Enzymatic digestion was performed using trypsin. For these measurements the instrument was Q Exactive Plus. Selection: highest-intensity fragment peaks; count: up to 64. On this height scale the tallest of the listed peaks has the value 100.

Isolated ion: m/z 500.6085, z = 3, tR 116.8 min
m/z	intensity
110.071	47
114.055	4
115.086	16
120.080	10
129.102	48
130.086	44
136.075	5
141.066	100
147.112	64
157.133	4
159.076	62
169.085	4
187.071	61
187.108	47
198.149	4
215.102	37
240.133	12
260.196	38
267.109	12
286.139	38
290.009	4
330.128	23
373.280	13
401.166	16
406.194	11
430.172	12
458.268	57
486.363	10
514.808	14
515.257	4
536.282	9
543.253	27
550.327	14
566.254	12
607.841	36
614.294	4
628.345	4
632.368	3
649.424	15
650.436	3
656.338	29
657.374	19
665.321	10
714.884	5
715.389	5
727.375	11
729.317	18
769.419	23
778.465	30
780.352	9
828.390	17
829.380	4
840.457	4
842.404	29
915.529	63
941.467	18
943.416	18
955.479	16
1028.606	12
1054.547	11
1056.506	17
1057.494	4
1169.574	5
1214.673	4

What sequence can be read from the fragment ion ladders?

A precursor at m/z 500.6085 with charge 3+ means a neutral mass of 1498.804 Da.

y ladder, starting at 19.018 for water plus a proton, read from the C-terminus:
y1 147.112: +128.094 = K
y2 260.196: +113.084 = L/I
y3 373.280: +113.084 = L/I
y4 486.363: +113.083 = L/I
y5 649.424: +163.061 = Y
y6 778.465: +129.041 = E
y7 915.529: +137.064 = H
y8 1028.606: +113.077 = L/I
y ion 1214.673: +186.067 = a gap consistent with W, or A + D, or E + G
What is left from the last y ion to MH+: 285.14 = a gap consistent with E + R, or V + W

b series read N-terminus first; origin at a proton (1.007):
b ion 187.071: +186.064 = a gap consistent with W, or A + D, or E + G
b ion 286.139: +99.068 = V
b ion 401.166: +115.027 = D

Joining the ladders at b 401.166 and y 1028.606: 71.05 = A

The steps fix {186.064}VDALHEYLLLK, where a mass stands for residues that they leave open. Leu and Ile weigh the same, so both are written L.

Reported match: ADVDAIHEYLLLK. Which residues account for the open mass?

186.064 = AD (calculated 186.064)
The whole peptide comes to 1498.803 Da, against 1498.804 measured.

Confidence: 0.99
Ion assignments:
147.112  y1
915.529  y7
159.076  a2
187.071  b2
458.268  y7 2+
129.102  y1-H2O
110.071  imm. H
187.108  internal DV-CO
130.086  y1-NH3
260.196  y2
286.139  b3
215.102  internal DV
607.841  y10 2+
778.465  y6
543.253  internal IHEY
330.128  internal DVD
657.374  y11 2+
401.166  b4
649.424  y5
550.327  y9 2+
514.808  y8 2+
373.280  y3
430.172  internal HEY
267.109  internal HE
1028.606  y8
406.194  internal EYL
486.363  y4
715.389  y12 2+ M+1
136.075  imm. Y
714.884  y12 2+
1214.673  y10